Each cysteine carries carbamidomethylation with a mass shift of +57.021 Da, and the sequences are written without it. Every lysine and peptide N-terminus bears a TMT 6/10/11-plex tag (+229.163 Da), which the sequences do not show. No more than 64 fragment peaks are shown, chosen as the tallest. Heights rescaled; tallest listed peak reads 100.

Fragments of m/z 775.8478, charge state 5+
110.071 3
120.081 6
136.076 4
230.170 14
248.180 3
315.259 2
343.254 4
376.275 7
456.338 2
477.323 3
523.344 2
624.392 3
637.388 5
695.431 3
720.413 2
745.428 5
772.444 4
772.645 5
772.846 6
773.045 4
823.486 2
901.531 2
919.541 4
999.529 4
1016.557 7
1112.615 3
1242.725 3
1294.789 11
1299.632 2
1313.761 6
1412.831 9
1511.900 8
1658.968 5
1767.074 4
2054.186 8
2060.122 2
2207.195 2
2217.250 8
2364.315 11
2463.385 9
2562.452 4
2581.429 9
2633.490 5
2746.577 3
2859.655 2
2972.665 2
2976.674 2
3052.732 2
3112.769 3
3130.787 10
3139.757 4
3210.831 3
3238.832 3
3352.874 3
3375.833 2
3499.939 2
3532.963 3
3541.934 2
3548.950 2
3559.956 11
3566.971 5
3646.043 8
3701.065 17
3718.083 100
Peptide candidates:
* IISSDRDLLAVVFYGTEKDKNSVNFK: 99%
Modifications: only the fixed ones
Elemental formula: C165[13C]16H292N38[15N]4O50
Calculated monoisotopic mass: 3874.2016 Da
Precursor error: +0.3 ppm
Matched intensity: 56%
Backbone bonds with an ion: 19 of 25
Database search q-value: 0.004
Source protein: X-ray repair cross-complementing protein 6 (XRCC6, P12956)
Residues: 75-100
Observed mass: 3874.203 Da
Stretches of unproven order: S3-D5, G15-E17, K18-D19, K20-N21
Explained peaks: imm(F) (120.081); imm(Y) (136.076); whole tag (230.170); a1 (315.259); b1 (343.254); y1 (376.275); b2 (456.338); y2 (523.344); y3 (637.388); b5 (745.428); prec-NH3^5 (772.444); prec-NH3^5 iso1 (772.645); prec-NH3^5 iso2 (772.846); prec-NH3^5 iso3 (773.045); y5 (823.486); b6 (901.531); b7-NH3 (999.529); b7 (1016.557); b8-NH3 (1112.615); b9 (1242.725); y7 (1294.789); b10 (1313.761); b11 (1412.831); b12 (1511.900); b13 (1658.968); y9 (1767.074); y12 (2054.186); y13 (2217.250); y14 (2364.315); y15 (2463.385); y16 (2562.452); b19 (2581.429); y17 (2633.490); y18 (2746.577); y19 (2859.655); b21 (3052.732); y21-H2O (3112.769); y21 (3130.787); b22 (3139.757); a23 (3210.831); b23 (3238.832); b24 (3352.874); b25 (3499.939); y25 (3532.963)

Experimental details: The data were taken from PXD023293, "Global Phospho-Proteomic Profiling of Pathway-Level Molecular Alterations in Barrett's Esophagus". Organism: Homo sapiens. The sample: material: esophageal biopsy; multiplexed: Barrett's esophagus, paired adjacent normal and non-Barrett's control biopsies. Protease: trypsin. MS used: Q Exactive HF-X. Fragments with a clear isotope pattern were recalculated as singly charged ions.